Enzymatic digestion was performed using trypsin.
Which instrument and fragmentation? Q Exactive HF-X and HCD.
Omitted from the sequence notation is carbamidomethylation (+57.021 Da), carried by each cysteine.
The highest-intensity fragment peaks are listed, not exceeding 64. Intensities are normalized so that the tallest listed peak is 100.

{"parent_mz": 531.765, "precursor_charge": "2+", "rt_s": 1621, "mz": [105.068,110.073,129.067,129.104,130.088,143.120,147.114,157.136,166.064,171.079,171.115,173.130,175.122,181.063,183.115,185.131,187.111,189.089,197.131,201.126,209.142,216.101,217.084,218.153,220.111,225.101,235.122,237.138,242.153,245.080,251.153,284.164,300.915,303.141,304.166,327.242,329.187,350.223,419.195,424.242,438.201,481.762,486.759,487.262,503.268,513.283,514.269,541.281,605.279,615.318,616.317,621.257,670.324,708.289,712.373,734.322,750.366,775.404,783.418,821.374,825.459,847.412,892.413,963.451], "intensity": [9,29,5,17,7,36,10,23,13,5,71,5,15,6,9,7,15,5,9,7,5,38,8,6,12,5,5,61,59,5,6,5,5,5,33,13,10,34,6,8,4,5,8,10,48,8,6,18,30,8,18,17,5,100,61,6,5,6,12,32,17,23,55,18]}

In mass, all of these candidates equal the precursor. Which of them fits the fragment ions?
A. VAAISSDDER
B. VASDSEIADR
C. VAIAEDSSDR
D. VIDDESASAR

A, i.e. VAAISSDDER.

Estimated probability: 0.99
Annotated peaks: y6 = 708.289 | b2 = 171.115 | b3 = 242.153 | y8 = 892.413 | a2 = 143.120 | y2 = 304.166 | y7 = 821.374 | y9 = 963.451 | y5 = 621.257 | y1 = 175.122 | y3 = 419.195 | y8-NH3++ = 438.201